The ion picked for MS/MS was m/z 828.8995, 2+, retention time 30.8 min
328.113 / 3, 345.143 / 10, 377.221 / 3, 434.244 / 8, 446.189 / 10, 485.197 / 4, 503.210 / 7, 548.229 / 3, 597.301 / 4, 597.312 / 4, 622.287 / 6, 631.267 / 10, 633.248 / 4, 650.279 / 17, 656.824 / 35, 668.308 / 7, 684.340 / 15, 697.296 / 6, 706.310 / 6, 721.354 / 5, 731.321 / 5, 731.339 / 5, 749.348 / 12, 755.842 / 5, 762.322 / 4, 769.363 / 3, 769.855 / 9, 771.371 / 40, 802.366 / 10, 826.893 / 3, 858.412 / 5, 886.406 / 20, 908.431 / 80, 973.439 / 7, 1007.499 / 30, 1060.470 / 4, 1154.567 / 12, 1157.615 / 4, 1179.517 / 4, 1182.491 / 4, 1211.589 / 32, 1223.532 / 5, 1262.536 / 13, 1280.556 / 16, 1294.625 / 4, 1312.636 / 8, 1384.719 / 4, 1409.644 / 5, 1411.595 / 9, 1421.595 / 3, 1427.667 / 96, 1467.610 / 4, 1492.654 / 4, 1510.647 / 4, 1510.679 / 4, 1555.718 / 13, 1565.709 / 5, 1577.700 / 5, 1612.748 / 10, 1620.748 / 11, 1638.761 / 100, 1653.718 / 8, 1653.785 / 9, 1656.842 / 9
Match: TQDTGFVHSSYGMVK 90%
Monoisotopic mass: 1655.7614 Da
Explained intensity: 71%
Cleavages seen: 14 of 14
Protein's organism: Chryseobacterium nematophagum
Precursor neutral mass: 1655.784 Da
Order not fixed by the main ion series: none
Fragment assignments:
y(13)+	1427.67
y(8)+	908.43
y(7)+	771.37
y(12)++	656.82
y(11)+	1211.59
y(9)+	1007.50
b(8)+	886.41
b(6)+	650.28
b(12)+	1280.56
y(6)+	684.34
b(12)-H2O+	1262.54
y(14)+	1555.72
y(10)+	1154.57
b(7)+	749.35
b(3)+	345.14
b(4)+	446.19
y(14)-NH3++	769.86
b(13)+	1411.60
y(4)+	434.24
y(12)+	1312.64
b(9)+	973.44
b(5)+	503.21
a(6)+	622.29
b(13)-H2O++	697.30
a(7)+	721.35
b(14)++	755.84
b(7)-H2O+	731.34
a(8)+	858.41
b(11)+	1223.53
y(13)-H2O+	1409.64
y(5)+	597.31
b(5)-H2O+	485.20
b(6)-NH3+	633.25
y(12)-H2O+	1294.63
b(10)+	1060.47
b(14)-H2O+	1492.65
y(14)-H2O++	769.36
y(3)+	377.22
b(3)-NH3+	328.11

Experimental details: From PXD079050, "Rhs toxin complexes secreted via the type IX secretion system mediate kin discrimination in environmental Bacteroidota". The biological source of the sample is Chryseobacterium nematophagum. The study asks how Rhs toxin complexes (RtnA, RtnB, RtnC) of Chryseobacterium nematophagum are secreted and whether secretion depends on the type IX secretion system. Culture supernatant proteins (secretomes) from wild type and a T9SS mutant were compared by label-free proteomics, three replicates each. Sample conditions: material: culture supernatant (secreted proteins); genotype: wild type; time: overnight culture; extract: TCA precipitation. The protein sample was treated with trypsin for digestion. The instrument was timsTOF HT.